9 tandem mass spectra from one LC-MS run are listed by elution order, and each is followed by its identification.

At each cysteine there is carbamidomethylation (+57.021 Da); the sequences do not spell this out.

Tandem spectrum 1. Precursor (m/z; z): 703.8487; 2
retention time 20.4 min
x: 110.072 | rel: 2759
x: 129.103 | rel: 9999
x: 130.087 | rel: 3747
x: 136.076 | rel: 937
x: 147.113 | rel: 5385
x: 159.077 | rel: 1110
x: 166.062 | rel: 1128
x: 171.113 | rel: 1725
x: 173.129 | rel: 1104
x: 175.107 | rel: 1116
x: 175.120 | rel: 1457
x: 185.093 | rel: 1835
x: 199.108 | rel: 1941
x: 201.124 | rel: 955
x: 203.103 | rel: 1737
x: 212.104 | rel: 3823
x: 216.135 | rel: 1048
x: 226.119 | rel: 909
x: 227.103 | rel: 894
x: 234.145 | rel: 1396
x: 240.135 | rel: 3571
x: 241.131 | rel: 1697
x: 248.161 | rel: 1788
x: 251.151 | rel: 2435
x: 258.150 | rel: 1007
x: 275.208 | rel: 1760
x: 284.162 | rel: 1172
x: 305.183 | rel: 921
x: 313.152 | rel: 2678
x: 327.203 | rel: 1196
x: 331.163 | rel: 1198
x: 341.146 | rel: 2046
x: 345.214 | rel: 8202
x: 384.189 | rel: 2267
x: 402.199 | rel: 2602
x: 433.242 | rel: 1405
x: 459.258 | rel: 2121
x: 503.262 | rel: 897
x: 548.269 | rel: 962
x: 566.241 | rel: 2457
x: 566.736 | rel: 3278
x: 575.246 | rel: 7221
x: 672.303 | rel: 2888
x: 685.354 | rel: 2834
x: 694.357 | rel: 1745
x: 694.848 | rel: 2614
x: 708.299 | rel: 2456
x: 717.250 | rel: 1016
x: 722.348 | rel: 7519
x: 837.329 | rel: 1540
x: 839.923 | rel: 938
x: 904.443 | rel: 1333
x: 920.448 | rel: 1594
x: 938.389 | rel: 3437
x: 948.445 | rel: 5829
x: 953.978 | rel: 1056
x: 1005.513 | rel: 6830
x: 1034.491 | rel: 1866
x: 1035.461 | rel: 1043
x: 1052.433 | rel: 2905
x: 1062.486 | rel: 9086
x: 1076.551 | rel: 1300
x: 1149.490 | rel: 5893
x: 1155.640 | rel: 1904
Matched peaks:
ion	m/z
y1	147.113
y2	248.161
y3	345.214
y4	459.258
y6	685.354
b6	722.348
b8	948.445
b9	1062.486
y1-H2O	129.103
y1-NH3	130.087
y3-H2O	327.203
b2-NH3	241.131
a6	694.357
a8	920.448
a9	1034.491
precursor-H2O++	694.848
internal NPT	313.152
internal PEN	341.146
Imm-Y	136.076
Best match: TRYATEPENPTK
Estimated confidence: very likely

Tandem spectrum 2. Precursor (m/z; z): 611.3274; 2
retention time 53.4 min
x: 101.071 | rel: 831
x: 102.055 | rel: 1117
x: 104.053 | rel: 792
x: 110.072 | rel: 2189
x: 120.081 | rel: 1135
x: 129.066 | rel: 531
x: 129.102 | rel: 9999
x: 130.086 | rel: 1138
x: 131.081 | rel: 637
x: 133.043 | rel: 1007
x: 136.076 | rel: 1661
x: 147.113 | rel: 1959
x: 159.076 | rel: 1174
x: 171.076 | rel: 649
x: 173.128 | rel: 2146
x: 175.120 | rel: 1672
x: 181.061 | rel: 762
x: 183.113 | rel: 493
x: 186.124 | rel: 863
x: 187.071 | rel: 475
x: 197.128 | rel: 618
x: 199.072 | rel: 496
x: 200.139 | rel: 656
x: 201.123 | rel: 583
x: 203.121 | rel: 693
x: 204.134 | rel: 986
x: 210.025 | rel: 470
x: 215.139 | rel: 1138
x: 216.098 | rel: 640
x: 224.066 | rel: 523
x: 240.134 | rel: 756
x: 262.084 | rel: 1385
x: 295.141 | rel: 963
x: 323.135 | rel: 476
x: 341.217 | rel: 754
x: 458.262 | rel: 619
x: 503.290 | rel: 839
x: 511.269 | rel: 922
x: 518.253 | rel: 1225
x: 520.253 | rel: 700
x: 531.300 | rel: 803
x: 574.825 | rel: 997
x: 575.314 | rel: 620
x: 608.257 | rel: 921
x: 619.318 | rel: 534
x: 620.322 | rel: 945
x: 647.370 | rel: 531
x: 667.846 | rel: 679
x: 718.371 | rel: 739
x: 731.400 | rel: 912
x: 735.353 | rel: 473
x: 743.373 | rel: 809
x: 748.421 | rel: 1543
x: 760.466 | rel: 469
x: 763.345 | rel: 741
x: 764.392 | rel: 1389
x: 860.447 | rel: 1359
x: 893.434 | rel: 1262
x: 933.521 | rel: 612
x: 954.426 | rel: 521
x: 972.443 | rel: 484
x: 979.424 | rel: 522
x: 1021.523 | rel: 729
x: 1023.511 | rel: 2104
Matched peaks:
ion	m/z
y1	147.113
y2	204.134
y5	518.253
y7	764.392
y8	893.434
y9	1021.523
y9++	511.269
b2	201.123
b4	458.262
y1-H2O	129.102
y1-NH3	130.086
y2-H2O	186.124
b2-H2O	183.113
a2	173.128
Imm-E	102.055
Imm-F	120.081
Best match: SLKEFVANEGK
Estimated confidence: near certain

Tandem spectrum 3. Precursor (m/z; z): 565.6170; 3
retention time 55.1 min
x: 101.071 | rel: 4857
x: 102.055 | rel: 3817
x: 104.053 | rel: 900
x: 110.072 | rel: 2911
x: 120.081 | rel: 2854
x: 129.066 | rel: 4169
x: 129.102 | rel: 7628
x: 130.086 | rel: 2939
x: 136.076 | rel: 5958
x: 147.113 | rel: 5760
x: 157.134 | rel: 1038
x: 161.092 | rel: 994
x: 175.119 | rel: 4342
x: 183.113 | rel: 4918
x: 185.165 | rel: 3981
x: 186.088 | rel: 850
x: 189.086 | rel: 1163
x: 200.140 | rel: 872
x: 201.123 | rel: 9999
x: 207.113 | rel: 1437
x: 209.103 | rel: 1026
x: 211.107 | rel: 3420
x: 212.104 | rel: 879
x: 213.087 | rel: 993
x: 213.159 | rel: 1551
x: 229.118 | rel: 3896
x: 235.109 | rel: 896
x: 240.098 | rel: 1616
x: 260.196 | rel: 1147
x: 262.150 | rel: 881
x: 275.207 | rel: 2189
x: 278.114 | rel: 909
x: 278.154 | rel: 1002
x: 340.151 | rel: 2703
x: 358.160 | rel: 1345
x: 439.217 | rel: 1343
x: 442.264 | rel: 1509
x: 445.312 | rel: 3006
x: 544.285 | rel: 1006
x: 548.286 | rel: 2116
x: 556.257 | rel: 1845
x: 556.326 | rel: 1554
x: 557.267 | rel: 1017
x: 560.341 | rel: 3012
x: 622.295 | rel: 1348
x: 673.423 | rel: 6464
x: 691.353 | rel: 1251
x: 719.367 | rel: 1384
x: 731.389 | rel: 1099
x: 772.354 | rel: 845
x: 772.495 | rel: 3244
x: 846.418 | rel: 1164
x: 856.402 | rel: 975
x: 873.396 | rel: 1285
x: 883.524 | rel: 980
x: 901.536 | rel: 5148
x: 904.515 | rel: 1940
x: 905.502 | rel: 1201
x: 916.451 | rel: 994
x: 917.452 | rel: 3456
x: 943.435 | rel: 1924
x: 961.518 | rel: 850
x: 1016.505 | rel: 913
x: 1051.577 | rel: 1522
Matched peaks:
ion	m/z
y1	147.113
y2	260.196
y8	904.515
y9	1051.577
y14++	719.367
b2	129.066
y1-H2O	129.102
y1-NH3	130.086
b3-H2O	240.098
a2	101.071
Imm-E	102.055
Imm-F	120.081
Best match: GAEGGSGQFSSNKDLLK
Estimated confidence: very likely

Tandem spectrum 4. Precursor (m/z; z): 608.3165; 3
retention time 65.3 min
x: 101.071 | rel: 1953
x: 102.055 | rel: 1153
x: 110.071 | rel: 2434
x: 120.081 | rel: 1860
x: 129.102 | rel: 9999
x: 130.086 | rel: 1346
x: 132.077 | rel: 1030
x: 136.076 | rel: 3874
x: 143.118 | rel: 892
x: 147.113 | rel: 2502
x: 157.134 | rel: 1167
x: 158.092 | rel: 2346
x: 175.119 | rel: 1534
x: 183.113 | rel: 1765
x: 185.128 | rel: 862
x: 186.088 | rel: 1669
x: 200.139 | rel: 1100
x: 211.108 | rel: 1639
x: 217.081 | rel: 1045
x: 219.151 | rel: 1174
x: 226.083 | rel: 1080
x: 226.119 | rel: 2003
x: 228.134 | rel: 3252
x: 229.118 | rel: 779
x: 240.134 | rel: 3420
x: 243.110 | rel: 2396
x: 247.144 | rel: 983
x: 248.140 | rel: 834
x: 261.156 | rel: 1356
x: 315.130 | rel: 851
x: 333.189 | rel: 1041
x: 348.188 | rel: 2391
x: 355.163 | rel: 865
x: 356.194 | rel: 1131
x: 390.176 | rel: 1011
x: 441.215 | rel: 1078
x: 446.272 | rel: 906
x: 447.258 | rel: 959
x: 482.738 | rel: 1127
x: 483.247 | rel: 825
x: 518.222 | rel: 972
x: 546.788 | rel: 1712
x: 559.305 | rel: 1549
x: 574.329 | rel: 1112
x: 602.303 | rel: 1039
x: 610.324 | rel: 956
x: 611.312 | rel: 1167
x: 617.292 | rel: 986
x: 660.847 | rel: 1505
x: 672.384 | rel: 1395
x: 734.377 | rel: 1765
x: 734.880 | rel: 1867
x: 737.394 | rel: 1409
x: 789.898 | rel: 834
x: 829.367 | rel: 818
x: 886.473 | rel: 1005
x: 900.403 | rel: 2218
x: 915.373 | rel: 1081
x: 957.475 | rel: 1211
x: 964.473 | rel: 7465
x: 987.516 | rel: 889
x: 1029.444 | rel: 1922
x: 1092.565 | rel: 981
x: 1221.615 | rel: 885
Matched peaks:
ion	m/z
y1	147.113
y2	261.156
y3	348.188
y4	447.258
y5	610.324
y8	964.473
y8++	482.738
y9	1092.565
y9++	546.788
y10	1221.615
y10++	611.312
y11++	660.847
y12++	734.377
b2	228.134
b3	356.194
y1-H2O	129.102
y1-NH3	130.086
y13-NH3++	789.898
b2-NH3	211.108
a2	200.139
precursor-H2O+++	602.303
internal PQE	355.163
internal NQF	390.176
internal PQEY	518.222
internal PQEYV	617.292
Imm-Q	101.071
Imm-E	102.055
Imm-F	120.081
Imm-Y	136.076
y12++ M+1	734.880
Best match: INQFVEKPQEYVSNK
Estimated confidence: near certain

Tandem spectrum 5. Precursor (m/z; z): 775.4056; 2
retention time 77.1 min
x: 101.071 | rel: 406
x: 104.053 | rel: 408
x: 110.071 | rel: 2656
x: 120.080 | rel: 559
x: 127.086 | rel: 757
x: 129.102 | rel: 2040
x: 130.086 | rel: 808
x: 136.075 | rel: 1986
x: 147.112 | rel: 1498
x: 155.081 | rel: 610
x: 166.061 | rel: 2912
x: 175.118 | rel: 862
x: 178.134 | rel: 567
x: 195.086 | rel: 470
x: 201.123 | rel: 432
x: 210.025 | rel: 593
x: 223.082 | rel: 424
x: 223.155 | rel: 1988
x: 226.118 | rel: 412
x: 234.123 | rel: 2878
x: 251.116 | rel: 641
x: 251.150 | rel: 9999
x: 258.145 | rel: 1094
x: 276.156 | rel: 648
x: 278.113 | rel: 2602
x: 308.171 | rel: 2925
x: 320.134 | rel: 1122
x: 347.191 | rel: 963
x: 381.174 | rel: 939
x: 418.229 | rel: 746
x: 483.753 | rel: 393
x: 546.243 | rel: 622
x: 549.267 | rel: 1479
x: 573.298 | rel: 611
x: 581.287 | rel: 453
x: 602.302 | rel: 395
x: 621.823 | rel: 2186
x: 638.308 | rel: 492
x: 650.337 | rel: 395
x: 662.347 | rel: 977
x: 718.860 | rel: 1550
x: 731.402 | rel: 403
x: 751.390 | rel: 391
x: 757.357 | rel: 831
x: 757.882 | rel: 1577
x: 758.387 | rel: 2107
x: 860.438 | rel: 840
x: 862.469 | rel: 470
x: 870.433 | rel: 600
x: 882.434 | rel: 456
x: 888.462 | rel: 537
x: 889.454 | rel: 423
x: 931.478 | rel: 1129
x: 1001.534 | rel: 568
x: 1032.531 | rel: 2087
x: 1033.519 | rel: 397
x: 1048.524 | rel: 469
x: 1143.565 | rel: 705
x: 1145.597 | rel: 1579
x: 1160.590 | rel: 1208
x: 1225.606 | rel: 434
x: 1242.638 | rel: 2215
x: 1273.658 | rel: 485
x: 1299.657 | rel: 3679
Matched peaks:
ion	m/z
y1	147.112
y2	276.156
y3	347.191
y4	418.229
y5	549.267
y6	662.347
y8	862.469
y10	1048.524
y11	1145.597
y11++	573.298
y12	1242.638
y12++	621.823
y13	1299.657
y13++	650.337
y14++	718.860
b2	251.150
b3	308.171
b9	888.462
b10	1001.534
b12++	602.302
y1-H2O	129.102
y1-NH3	130.086
y2-H2O	258.145
y12-NH3	1225.606
b8-H2O	757.357
b9-H2O	870.433
a2	223.155
internal GP-CO	127.086
internal GP	155.081
internal HG	195.086
internal SI	201.123
internal PPGE	381.174
Imm-M	104.053
Imm-H	110.071
Best match: LHGPPGESIIMAAEK
Estimated confidence: near certain

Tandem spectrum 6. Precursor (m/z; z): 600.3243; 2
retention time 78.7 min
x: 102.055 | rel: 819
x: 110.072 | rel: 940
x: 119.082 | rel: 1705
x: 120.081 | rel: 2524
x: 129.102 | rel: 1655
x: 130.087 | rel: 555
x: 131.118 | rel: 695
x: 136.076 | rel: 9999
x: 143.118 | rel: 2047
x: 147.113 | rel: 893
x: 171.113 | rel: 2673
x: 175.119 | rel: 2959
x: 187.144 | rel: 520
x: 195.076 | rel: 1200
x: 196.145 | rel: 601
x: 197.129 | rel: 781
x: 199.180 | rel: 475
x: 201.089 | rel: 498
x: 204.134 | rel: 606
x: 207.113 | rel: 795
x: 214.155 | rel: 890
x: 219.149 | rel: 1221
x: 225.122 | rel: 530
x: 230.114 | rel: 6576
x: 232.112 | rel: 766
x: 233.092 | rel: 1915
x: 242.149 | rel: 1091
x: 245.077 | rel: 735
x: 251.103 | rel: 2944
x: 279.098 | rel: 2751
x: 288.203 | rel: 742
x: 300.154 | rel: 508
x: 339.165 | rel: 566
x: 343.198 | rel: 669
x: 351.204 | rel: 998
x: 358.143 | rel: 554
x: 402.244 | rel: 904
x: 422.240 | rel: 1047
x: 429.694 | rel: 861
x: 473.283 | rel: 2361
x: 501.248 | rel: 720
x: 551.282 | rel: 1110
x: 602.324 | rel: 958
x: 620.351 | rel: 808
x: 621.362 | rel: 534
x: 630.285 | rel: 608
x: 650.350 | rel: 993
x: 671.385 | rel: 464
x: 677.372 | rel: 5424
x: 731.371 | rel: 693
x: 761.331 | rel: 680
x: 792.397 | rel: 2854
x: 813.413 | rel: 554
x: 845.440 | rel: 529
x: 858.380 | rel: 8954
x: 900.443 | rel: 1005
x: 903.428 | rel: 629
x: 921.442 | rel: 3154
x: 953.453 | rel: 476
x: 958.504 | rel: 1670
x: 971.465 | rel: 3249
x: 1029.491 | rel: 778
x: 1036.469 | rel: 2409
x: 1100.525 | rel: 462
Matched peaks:
ion	m/z
y1	175.119
y5	602.324
y6	731.371
y8	958.504
b2	242.149
b2-NH3	225.122
b3-NH3	339.165
a2	214.155
Imm-E	102.055
Best match: QINLEAQLDR
Estimated confidence: very likely
Likely also present: VAESYVEAFGK/2 at m/z 600.30, with y1 147.113, b2 171.113, y2 204.134, b3 300.154, y3 351.204, y4 422.240, y5 551.282, y6 650.350, y7 813.413, y8 900.443, y9 1029.491, y10 1100.525

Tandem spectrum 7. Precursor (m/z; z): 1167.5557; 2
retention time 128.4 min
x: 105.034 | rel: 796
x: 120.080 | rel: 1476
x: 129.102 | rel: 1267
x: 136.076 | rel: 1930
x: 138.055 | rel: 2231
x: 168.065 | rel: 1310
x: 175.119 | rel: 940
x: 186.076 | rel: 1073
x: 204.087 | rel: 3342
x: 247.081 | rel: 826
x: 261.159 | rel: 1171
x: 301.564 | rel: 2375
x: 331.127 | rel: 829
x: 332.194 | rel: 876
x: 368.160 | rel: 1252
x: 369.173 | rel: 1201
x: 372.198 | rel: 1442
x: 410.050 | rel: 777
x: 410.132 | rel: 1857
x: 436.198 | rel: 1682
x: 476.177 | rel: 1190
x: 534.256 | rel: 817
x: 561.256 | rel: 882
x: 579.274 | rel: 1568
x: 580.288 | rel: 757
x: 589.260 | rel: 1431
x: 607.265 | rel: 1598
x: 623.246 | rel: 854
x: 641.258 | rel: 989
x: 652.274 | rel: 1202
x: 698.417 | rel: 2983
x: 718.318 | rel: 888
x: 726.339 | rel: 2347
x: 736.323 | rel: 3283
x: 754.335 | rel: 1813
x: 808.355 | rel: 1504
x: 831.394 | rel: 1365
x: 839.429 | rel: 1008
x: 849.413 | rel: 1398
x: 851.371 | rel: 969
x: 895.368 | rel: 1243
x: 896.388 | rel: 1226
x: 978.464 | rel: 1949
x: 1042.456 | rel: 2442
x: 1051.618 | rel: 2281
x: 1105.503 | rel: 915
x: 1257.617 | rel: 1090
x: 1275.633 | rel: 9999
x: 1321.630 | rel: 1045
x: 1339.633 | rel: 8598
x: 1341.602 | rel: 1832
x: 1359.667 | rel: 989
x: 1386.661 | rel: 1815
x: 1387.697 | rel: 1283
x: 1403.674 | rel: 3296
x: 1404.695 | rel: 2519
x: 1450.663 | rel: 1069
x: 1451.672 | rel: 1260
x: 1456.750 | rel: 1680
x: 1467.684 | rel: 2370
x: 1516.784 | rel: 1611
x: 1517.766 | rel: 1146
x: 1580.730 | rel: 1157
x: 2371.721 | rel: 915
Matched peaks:
ion	m/z
y1	175.119
y3	436.198
y5	652.274
y7	808.355
y9	1042.456
y12	1339.633
y13	1467.684
b6	607.265
b7	754.335
y3-CH4SO	372.198
y8-CH4SO	831.394
y12-H2O	1321.630
y13-NH3	1450.663
b4-H2O	369.173
b6-H2O	589.260
b7-H2O	736.323
b8-H2O	849.413
b9-NH3	978.464
b12-NH3	1275.633
a6	579.274
a7	726.339
internal FI	261.159
internal GYF	368.160
Imm-F	120.080
Imm-Y	136.076
y13-NH3 M+1	1451.672
Best match: LGSEGYFIQPTVFSGVTDNM(ox)R
Estimated confidence: very likely

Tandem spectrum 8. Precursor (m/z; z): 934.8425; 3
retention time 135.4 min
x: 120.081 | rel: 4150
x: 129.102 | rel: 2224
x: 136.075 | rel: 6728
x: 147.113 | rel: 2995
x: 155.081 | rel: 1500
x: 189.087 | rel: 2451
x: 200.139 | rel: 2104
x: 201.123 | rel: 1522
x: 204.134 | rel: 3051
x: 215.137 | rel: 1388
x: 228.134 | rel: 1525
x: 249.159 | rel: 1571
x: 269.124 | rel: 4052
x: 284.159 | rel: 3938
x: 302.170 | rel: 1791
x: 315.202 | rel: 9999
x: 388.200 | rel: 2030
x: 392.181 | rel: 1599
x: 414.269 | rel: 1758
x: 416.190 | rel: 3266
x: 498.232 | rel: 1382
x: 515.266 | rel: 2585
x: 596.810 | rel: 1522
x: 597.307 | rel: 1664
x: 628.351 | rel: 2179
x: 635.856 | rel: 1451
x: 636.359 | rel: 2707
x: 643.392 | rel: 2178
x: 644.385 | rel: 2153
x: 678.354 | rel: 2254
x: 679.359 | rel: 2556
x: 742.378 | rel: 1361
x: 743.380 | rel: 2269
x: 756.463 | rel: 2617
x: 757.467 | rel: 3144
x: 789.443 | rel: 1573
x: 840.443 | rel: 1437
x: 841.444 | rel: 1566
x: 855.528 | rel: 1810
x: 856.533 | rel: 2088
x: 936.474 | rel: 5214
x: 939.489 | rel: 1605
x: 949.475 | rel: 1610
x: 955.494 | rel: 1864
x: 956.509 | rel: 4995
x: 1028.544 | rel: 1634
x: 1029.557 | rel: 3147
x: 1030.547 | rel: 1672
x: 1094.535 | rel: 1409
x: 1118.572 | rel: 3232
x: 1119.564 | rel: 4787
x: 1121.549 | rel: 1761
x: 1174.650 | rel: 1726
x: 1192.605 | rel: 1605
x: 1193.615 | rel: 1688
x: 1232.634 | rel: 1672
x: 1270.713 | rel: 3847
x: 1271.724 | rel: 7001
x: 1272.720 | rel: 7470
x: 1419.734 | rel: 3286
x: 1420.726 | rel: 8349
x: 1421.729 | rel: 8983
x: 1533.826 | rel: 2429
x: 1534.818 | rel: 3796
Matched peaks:
ion	m/z
y1	147.113
y3	315.202
y4	414.269
y7	756.463
y8	855.528
y12	1270.713
y12++	635.856
b2	189.087
b3	302.170
b6	678.354
b10	1028.544
b13	1419.734
y1-H2O	129.102
y2-H2O	200.139
y2-NH3	201.123
b3-H2O	284.159
internal PGN	269.124
internal YID	392.181
internal PGNF	416.190
Imm-F	120.081
Imm-Y	136.075
Best match: TSIYGRPGPVYIDIPGNFVLTQVPAK
Estimated confidence: very likely

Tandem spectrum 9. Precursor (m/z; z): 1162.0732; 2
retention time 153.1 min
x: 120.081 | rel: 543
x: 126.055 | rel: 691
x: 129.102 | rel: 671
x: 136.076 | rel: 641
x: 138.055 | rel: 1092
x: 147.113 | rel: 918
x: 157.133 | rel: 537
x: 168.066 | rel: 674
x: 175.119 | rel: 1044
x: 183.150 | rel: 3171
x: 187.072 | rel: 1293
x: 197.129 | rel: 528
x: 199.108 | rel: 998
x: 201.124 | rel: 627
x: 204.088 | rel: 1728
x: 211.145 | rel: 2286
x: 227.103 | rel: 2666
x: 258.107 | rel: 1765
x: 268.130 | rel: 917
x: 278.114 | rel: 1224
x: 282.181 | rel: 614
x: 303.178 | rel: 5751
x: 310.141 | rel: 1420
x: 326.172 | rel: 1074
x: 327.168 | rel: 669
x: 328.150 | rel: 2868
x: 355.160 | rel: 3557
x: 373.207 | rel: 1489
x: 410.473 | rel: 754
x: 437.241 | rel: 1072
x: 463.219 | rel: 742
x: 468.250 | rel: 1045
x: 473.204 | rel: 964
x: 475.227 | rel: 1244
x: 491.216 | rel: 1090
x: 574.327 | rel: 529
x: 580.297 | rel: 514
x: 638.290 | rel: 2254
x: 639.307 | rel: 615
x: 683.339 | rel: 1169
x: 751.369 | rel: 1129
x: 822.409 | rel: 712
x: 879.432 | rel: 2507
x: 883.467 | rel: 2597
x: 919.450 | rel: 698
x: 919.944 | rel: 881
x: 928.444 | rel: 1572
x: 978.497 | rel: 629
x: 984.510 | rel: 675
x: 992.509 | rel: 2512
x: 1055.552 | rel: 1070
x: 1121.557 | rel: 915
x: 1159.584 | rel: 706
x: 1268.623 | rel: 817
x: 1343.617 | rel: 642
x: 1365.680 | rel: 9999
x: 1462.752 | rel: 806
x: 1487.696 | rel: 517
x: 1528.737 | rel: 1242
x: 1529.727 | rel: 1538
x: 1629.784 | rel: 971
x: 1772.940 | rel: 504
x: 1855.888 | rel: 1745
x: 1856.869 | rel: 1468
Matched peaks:
ion	m/z
y1	175.119
y6	574.327
y9	883.467
y10	984.510
y11	1055.552
y14	1462.752
y17	1772.940
b2	278.114
b10	1268.623
Imm-F	120.081
Imm-Y	136.076
Best match: YNLCPNVFFLATPPDSGALAR
Estimated confidence: very likely

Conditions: The specimen is from Dreissena rostriformis bugensis. Digestive gland lysed in urea/thiourea/CHAPS buffer, sonicated, reduced, alkylated and trypsin-digested in solution; nano-LC on PepMap C18 (50 cm) with 170 min gradient; Q Exactive HF-X data-dependent acquisition, top 15. The digestion used trypsin. The data come from Q Exactive HF-X.